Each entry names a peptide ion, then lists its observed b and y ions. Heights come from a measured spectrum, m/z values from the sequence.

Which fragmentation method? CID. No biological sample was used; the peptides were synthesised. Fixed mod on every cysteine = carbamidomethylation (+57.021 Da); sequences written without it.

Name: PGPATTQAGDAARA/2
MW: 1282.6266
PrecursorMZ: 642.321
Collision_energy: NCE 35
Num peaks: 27
246.1561 20 y2
252.1343 60 b3
317.1932 130 y3
323.1714 90 b4
380.1908 20 y8 2+
388.2303 999 y4
424.2191 80 b5
481.2385 30 y10 2+
503.2572 70 y5
516.7571 30 y11 2+
525.2667 100 b6
560.2787 420 y6
565.2834 839 y12 2+
593.7942 260 y13 2+
597.7968 330 b13 2+
631.3158 220 y7
653.3253 50 b7
724.3624 120 b8
759.3744 230 y8
781.3839 30 b9
860.4221 360 y9
896.4108 789 b10
961.4697 330 y10
967.4479 90 b11
1032.5068 50 y11
1129.5596 60 y12
1186.5811 50 y13

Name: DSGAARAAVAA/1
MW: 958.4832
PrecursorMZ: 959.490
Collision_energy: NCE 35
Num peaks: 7
558.3358 30 y6
629.3729 20 y7
700.4100 20 y8
757.4315 20 y9
799.4057 50 b9
844.4636 999 y10
870.4428 100 b10

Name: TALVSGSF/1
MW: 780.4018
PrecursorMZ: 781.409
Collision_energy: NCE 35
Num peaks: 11
253.1183 20 y2
286.1761 240 b3
310.1397 30 y3
385.2445 420 b4
397.1718 160 y4
472.2766 290 b5
496.2402 430 y5
529.2980 360 b6
609.3243 340 y6
616.3301 999 b7
680.3614 10 y7

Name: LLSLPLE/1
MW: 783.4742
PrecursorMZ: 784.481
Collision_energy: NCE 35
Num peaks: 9
261.1445 40 y2
314.2074 30 b3
358.1973 999 y3
427.2915 40 b4
471.2813 130 y4
524.3442 20 b5
558.3134 90 y5
637.4283 130 b6
671.3974 90 y6

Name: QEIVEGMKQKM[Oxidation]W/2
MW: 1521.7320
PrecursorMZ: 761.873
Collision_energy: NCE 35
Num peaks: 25
258.1085 11 b2
352.1326 54 y2
371.1925 43 b3
458.2339 22 b8 2+
462.7251 11 y7 2+
470.2609 33 b4
480.2275 22 y3
522.2631 43 b9 2+
527.2465 54 y8 2+
576.7806 43 y9 2+
586.3106 22 b10 2+
599.3035 54 b5
608.2861 33 y4
633.3227 76 y10 2+
656.3250 22 b6
659.8283 217 b11 2+
697.8440 65 y11 2+
736.3810 119 y5
915.4604 11 b8
924.4430 999 y7
1043.5190 22 b9
1053.4856 54 y8
1152.5540 43 y9
1171.6140 98 b10
1265.6381 22 y10

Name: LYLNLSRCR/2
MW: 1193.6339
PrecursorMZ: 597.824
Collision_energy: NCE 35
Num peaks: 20
175.1190 379 y1
277.1547 896 b2
335.1496 379 y2
346.1870 207 y5 2+
390.2387 138 b3
403.2085 344 y6 2+
430.7531 69 b7 2+
459.7505 999 y7 2+
491.2507 103 y3
504.2816 310 b4
510.7684 69 b8 2+
541.2822 310 y8 2+
578.2827 413 y4
617.3657 103 b5
691.3668 138 y5
704.3978 69 b6
805.4097 276 y6
860.4988 344 b7
918.4938 138 y7
1020.5295 379 b8

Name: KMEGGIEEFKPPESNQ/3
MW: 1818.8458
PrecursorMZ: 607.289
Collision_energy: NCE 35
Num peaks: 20
348.1514 10 y3
373.1811 10 b7 2+
437.7024 30 b8 2+
473.7351 10 y8 2+
503.2282 20 b5
511.2366 30 b9 2+
574.2467 10 y5
575.2841 330 b10 2+
616.3123 30 b6
671.2995 160 y6
672.3369 60 b12 2+
716.3412 20 y13 2+
736.8582 140 b13 2+
745.3549 30 b7
780.8625 120 y14 2+
799.3945 30 y7
837.3956 999 b15 2+
846.3827 40 y15 2+
874.3975 30 b8
1021.4659 80 b9

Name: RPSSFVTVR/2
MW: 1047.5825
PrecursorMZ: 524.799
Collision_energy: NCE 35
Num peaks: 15
175.1190 333 y1
254.1611 42 b2
375.2350 42 y3
388.2085 125 b7 2+
398.2216 166 y7 2+
428.2252 83 b4
446.7480 166 y8 2+
575.2936 83 b5
621.3719 83 y5
674.3621 250 b6
708.4039 83 y6
775.4097 291 b7
795.4359 125 y7
874.4781 541 b8
892.4887 999 y8

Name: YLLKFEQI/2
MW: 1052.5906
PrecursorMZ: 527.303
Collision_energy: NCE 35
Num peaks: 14
260.1605 60 y2
277.1547 569 b2
389.2031 30 y3
390.2387 120 b3
397.7260 20 b6 2+
461.7553 450 b7 2+
518.3337 270 b4
536.2715 30 y4
664.3665 250 y5
665.4021 100 b5
777.4505 999 y6
794.4447 180 b6
890.5346 30 y7
922.5033 380 b7

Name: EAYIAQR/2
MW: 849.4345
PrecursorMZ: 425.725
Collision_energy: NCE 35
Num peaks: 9
175.1190 91 y1
201.0870 23 b2
303.1775 170 y2
325.6847 114 y5 2+
364.1503 34 b3
374.2146 999 y3
477.2344 23 b4
487.2987 125 y4
650.3621 68 y5

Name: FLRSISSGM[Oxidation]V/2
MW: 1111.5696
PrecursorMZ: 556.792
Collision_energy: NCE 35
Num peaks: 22
261.1598 70 b2
265.1216 140 y2
309.1921 20 b5 2+
322.1431 150 y3
352.7081 30 b6 2+
409.1751 210 y4
417.2609 290 b3
424.7349 110 b8 2+
426.7158 140 y8 2+
483.2579 100 y9 2+
496.2072 450 y5
498.2526 999 b9 2+
504.2929 90 b4
609.2913 60 y6
617.3770 879 b5
696.3232 220 y7
704.4090 490 b6
791.4410 380 b7
848.4625 340 b8
852.4244 310 y8
965.5084 10 y9
995.4979 200 b9

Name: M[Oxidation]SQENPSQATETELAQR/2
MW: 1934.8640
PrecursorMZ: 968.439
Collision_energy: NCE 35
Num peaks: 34
303.1775 50 y2
363.1333 50 b3
374.2146 140 y3
474.2433 10 y8 2+
487.2987 160 y4
492.1759 90 b4
509.7618 10 y9 2+
606.2188 270 b5
616.3413 120 y5
617.3071 30 y11 2+
665.8335 40 y12 2+
703.2715 20 b6
717.3890 310 y6
722.8550 10 y13 2+
790.3036 110 b7
846.4316 170 y7
851.4056 120 y15 2+
894.9216 10 y16 2+
918.3622 230 b8
947.4792 370 y8
989.3993 90 b9
1018.5164 629 y9
1090.4470 80 b10
1146.5750 130 y10
1219.4895 110 b11
1233.6069 70 y11
1320.5372 30 b12
1330.6598 999 y12
1444.7026 240 y13
1449.5798 70 b13
1562.6639 80 b14
1573.7452 70 y14
1633.7010 50 b15
1761.7596 40 b16

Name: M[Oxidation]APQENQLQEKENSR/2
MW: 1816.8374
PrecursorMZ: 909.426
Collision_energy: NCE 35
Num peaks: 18
376.1939 30 y3
505.2365 60 y4
573.2337 20 b5
633.3315 100 y5
687.2767 20 b6
762.3741 80 y6
800.3897 999 y13 2+
835.9083 40 y14 2+
890.4326 60 y7
1003.5167 60 y8
1056.4779 20 b9
1131.5753 40 y9
1185.5205 30 b10
1245.6182 100 y10
1313.6155 10 b11
1374.6608 30 y11
1442.6581 20 b12
1599.7721 30 y13

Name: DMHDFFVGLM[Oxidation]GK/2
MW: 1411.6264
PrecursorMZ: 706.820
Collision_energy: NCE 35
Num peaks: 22
351.1697 71 y3
384.1336 122 b3
457.7439 71 y8 2+
464.2537 31 y4
475.1973 10 b8 2+
499.1606 163 b4
521.2752 296 y5
531.7393 20 b9 2+
583.7868 999 y10 2+
620.3436 194 y6
646.2289 173 b5
649.3070 428 y11 2+
767.4120 245 y7
793.2974 143 b6
892.3658 245 b7
914.4804 285 y8
949.3873 41 b8
1029.5073 377 y9
1062.4713 92 b9
1166.5663 41 y10
1209.5067 61 b10
1266.5282 20 b11